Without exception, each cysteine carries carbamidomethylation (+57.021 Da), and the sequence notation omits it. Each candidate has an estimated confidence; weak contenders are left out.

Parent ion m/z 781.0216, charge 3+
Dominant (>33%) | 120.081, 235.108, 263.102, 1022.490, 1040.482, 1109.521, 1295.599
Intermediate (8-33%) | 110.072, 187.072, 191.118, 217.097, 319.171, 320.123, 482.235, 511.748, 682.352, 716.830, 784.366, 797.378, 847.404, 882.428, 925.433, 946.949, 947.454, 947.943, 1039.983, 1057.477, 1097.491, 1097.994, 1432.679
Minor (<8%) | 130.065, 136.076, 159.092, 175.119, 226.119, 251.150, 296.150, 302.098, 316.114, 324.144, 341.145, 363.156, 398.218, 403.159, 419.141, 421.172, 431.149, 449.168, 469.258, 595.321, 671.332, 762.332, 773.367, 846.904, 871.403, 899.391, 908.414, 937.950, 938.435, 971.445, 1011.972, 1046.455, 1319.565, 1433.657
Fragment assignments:
H immonium: 110.072
F immonium: 120.081
Y immonium: 136.076
W immonium: 159.092
y1: 175.119
GE internal: 187.072
PQ internal: 226.119
a2: 235.108
LH internal: 251.150
b2: 263.102
HW-CO internal: 296.150
DGE internal: 302.098
GEE internal: 316.114
y3: 319.171
b3: 320.123
HW internal: 324.144
PQD internal: 341.145
FLH internal: 398.218
a4: 421.172
b4: 449.168
AFLH internal: 469.258
y4: 482.235
y9 2+: 511.748
y5: 595.321
y6: 682.352
y12 2+: 716.830
y13 2+: 773.367
y7: 797.378
y14 2+: 846.904
y14 2+ isotope: 847.404
y15 2+: 882.428
y8-NH3: 908.414
y8: 925.433
y16-H2O 2+: 937.950
y16-NH3 2+: 938.435
y16 2+: 946.949
y16 2+ isotope: 947.454
y9: 1022.490
y18 2+: 1039.983
y18 2+ isotope: 1040.482
b9: 1046.455
y19 2+: 1097.491
y19 2+ isotope: 1097.994
y10: 1109.521
y11: 1295.599
b11: 1319.565
Candidate: FDGEEAFLHWSPQDSLYGSR
Match probability: 0.99
PTMs: none; Molecular formula: C106H145N27O34; Calculated mass: 2340.0447 Da; Mass error: -0.7 ppm; Cleavages seen: 18 of 19; From protein: Glutaminyl-peptide cyclotransferase (QPCT, Q16769); Observed mass: 2340.043 Da; Order not shown by the fragments: G18-S19

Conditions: Taxonomy: Homo sapiens. Fragmented using HCD.